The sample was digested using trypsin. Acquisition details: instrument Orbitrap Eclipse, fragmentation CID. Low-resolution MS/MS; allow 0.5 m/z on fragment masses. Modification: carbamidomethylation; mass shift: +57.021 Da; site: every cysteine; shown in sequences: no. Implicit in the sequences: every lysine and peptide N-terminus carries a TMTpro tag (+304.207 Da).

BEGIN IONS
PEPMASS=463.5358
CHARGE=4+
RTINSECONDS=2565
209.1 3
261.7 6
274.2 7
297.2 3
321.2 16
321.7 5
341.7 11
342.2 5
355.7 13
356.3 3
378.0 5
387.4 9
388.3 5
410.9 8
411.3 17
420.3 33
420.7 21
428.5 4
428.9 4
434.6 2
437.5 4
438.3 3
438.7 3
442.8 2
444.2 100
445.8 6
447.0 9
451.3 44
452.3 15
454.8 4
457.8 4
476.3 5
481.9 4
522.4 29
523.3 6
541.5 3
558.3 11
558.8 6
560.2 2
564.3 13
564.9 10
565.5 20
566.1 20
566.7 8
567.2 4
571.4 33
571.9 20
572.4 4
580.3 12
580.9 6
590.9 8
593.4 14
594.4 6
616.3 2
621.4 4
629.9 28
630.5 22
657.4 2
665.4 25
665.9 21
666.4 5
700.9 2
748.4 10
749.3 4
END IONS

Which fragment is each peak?
451.3: y1 +K
522.4: y2 +A
593.4: y3 +A
571.4: y8²⁺
476.3: b2 +NG
355.7: b4²⁺ +PH
580.3: b8²⁺
629.9: b9²⁺ +V
420.3: b9³⁺
665.4: b10²⁺ +A
444.2: b10³⁺
452.3: y1 isotope
523.3: y2 isotope
594.4: y3 isotope

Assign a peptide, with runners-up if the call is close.
#1 NGPHPRPVVAAK	secure

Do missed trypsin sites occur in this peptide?
Count: 0.